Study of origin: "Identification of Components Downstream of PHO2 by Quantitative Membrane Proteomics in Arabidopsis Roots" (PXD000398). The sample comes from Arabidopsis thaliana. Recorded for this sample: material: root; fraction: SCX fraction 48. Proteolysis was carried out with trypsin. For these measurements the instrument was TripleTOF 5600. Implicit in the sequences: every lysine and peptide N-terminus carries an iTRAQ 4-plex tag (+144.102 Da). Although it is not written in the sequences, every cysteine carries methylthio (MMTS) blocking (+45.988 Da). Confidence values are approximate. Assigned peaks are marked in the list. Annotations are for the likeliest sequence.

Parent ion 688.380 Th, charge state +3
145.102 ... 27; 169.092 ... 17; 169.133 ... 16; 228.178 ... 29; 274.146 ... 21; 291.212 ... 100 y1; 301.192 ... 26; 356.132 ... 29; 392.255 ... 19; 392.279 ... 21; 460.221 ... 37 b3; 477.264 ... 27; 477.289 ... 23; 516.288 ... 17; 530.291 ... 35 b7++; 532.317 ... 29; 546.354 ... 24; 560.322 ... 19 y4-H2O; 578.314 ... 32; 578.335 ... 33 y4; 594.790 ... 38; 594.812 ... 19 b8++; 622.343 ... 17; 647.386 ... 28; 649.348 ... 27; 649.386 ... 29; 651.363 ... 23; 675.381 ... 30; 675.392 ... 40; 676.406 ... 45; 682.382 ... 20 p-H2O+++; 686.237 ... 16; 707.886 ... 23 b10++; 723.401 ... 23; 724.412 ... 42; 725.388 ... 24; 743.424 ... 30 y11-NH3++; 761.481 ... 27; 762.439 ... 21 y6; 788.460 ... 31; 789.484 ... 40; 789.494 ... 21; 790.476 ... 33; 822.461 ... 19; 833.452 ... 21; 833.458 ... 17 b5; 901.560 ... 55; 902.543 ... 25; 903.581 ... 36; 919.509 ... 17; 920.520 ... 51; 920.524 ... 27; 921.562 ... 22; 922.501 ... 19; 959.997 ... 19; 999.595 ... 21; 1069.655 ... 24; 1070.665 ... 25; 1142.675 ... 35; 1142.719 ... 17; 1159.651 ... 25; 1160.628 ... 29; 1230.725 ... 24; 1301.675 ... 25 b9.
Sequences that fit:
- EGETKPEEIIATGEK	99%
Modified residues: only the fixed ones; Molecular formula: C81[13C]9H151N20[15N]3O31; Calculated monoisotopic mass: 2062.1159 Da; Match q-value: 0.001; Measured neutral mass: 2062.118 Da